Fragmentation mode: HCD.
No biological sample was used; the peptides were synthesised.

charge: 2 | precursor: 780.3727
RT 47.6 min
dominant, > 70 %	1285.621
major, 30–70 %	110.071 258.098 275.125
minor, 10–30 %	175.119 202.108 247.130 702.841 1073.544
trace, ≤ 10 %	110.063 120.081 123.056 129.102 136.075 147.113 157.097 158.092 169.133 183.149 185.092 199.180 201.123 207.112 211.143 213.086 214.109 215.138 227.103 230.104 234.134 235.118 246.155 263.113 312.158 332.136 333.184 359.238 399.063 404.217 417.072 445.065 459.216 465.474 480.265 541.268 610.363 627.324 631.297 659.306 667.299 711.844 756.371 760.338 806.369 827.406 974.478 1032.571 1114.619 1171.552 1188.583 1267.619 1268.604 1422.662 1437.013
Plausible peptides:
1) HHPDVFAEFFSAR - 99%
Molecular formula: C73H98N20O19
Explained intensity: 68%
Bonds covered: 12 of 12
Observed mass: 1558.731 Da
Fragment annotation: 110.071 -> imm(H), 120.081 -> imm(F), 158.092 -> y1-NH3, 175.119 -> y1, 185.092 -> int. PD-CO, 213.086 -> int. PD, 235.118 -> int. HP, 246.155 -> y2, 247.130 -> a2, 275.125 -> b2, 312.158 -> int. PDV, 333.184 -> y3, 480.265 -> y4, 627.324 -> y5, 659.306 -> int. PDVFAE, 702.841 -> y12-H2O 2+, 711.844 -> y12 2+, 756.371 -> y6, 827.406 -> y7, 974.478 -> y8, 1073.544 -> y9, 1171.552 -> y10-NH3, 1188.583 -> y10, 1267.619 -> y11-H2O, 1268.604 -> y11-NH3, 1285.621 -> y11, 1422.662 -> y12